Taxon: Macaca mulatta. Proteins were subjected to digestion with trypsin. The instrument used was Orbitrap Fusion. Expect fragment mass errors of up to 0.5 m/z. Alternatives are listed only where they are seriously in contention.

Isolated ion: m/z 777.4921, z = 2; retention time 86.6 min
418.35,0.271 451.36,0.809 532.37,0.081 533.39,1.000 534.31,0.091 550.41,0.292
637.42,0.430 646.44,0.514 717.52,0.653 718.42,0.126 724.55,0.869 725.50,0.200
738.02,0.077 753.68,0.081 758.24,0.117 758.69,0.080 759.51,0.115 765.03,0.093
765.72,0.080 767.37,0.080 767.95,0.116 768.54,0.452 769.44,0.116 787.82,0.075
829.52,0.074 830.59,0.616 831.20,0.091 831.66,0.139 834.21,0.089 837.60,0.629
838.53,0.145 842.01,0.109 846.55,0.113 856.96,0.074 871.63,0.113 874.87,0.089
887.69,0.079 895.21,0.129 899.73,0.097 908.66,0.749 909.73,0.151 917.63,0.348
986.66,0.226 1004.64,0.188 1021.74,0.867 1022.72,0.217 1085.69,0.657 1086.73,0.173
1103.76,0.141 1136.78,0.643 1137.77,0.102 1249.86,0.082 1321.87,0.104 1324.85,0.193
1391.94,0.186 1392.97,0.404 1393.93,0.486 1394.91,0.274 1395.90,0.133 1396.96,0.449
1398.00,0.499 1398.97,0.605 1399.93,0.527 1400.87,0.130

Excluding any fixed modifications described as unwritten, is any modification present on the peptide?
The answer is yes: a TMTpro tag on the N-terminus and a TMTpro tag on K9.

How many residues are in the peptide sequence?
Residues: 9.

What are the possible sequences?
(tmtpro)-IDIALSSVK(tmtpro)
Assignment confidence: very strong, 99%

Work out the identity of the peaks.
  533.39 b2
  724.55 y4
  1021.74 y7
  451.36 y1
  908.66 y6
  1085.69 b8-H2O
  717.52 b4
  1136.78 y8
  837.60 y5
  830.59 b5
  646.44 b3
  768.54 precursor-H2O(2+)
  637.42 y3
  917.63 b6
  550.41 y2
  418.35 b1
  986.66 b7-H2O
  1022.72 y7 isotope
  725.50 y4 isotope
  1004.64 b7
  1086.73 b8-H2O isotope
  909.73 y6 isotope
  838.53 y5 isotope
  1103.76 b8
  718.42 b4 isotope
  1137.77 y8 isotope
  534.31 b2 isotope
  532.37 y2-H2O

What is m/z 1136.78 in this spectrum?
m/z 1136.78 represents y8, namely the last 8 residues (DIALSSVK), charge 1+.